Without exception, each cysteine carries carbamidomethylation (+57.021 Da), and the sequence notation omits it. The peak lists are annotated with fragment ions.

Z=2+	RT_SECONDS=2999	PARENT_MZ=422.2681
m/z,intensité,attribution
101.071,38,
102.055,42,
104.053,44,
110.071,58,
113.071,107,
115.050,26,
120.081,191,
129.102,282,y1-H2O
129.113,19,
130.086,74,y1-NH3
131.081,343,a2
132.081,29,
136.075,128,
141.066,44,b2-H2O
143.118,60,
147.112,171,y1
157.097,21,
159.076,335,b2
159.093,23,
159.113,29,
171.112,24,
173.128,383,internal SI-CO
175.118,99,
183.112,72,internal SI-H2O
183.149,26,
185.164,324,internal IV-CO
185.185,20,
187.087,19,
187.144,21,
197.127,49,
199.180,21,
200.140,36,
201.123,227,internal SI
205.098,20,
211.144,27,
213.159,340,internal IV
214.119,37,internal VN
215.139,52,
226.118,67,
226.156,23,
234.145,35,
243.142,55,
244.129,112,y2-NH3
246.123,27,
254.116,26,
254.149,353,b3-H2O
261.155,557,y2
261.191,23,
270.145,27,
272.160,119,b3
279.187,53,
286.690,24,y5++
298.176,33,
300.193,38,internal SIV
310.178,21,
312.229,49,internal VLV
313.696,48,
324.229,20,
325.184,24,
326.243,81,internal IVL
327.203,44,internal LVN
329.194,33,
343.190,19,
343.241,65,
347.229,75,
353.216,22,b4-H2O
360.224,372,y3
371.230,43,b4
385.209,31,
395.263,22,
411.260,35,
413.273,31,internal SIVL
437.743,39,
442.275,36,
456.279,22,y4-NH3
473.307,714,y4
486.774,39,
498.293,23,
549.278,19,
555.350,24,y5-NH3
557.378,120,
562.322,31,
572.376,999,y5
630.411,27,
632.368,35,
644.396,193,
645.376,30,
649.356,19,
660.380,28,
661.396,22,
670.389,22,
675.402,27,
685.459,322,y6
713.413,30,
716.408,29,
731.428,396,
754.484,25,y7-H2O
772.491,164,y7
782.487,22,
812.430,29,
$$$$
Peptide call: ASIVLVNK
Estimated confidence: 0.99
Other possibilities: none found
Monoisotopic mass: 842.5226 Da; Mass error: -1.1 ppm; Matched intensity: 68%; Bonds covered: 7 of 7; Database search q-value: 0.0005; Protein: UDP-3-O-acylglucosamine N-acyltransferase (lpxD, A0A414LBL6); Protein positions: 55-62; Precursor neutral mass: 842.522 Da; Order not fixed by the main ion series: none

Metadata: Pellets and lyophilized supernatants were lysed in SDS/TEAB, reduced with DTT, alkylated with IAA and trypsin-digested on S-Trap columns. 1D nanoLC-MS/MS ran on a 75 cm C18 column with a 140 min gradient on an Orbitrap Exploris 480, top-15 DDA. The protein sample was treated with trypsin for digestion. Fragmentation was carried out by HCD, with Orbitrap Exploris 480 as the instrument.